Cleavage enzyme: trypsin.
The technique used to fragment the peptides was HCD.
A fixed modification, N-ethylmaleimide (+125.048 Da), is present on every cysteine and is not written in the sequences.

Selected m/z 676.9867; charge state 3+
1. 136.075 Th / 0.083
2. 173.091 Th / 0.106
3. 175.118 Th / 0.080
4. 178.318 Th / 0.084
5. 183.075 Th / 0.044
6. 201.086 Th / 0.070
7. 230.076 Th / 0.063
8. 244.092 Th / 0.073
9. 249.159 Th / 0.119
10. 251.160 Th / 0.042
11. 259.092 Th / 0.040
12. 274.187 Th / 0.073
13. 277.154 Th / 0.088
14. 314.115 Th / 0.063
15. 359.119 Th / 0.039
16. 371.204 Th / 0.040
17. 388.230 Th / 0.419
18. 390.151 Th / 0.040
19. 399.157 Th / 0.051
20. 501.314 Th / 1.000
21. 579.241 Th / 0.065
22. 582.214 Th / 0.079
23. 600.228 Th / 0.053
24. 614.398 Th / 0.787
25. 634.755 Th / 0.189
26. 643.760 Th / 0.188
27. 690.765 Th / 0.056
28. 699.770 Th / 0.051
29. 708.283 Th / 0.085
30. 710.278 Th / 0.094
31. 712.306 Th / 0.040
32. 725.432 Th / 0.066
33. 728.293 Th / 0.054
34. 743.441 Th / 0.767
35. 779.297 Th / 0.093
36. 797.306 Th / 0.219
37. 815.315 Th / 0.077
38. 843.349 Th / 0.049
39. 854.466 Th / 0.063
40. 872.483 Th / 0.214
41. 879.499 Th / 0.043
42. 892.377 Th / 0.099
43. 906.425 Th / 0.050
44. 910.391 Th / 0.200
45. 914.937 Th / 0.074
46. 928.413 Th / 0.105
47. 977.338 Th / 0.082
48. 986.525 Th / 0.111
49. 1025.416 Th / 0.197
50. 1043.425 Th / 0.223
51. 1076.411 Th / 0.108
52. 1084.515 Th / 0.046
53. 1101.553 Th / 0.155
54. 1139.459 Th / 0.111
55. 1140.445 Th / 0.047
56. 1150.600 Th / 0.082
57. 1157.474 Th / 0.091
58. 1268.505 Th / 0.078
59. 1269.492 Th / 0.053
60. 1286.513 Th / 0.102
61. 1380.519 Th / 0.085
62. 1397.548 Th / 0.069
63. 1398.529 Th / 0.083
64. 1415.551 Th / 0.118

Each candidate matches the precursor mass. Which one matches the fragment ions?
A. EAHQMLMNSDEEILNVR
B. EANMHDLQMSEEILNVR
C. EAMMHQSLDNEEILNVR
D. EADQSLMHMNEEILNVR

Answer: C
Matched b and y ion counts: 16 for A, 16 for B, 22 for C and 18 for D.

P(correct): 99%
Peak identities: 501.314 -> y4 | 614.398 -> y5 | 743.441 -> y6 | 388.230 -> y3 | 1043.425 -> b9 | 797.306 -> b7-18 | 872.483 -> y7 | 910.391 -> b8-18 | 1025.416 -> b9-18 | 634.755 -> b11-18^2 | 643.760 -> b11^2 | 1101.553 -> y9 | 1415.551 -> b12 | 1139.459 -> b10-18 | 986.525 -> y8 | 173.091 -> a2 | 1286.513 -> b11 | 710.278 -> b6-18 | 1157.474 -> b10 | 708.283 -> b12^2 | 1398.529 -> b12-17 | 175.118 -> y1 | 582.214 -> b5-18 | 1268.505 -> b11-18 | 815.315 -> b7 | 914.937 -> y15^2 | 244.092 -> internal NE | 274.187 -> y2 | 201.086 -> b2 | 1397.548 -> b12-18 | 725.432 -> y6-18 | 579.241 -> b10^2 | 230.076 -> internal DN | 314.115 -> b3-18 | 854.466 -> y7-18 | 728.293 -> b6 | 600.228 -> b5 | 1269.492 -> b11-17 | 699.770 -> b12-17^2 | 399.157 -> b7-18^2 | 906.425 -> y15-17^2 | 1140.445 -> b10-17 | 1084.515 -> y9-17 | 183.075 -> b2-18 | 251.160 -> y4^2 | 371.204 -> y3-17 | 259.092 -> internal EE | 359.119 -> internal DNE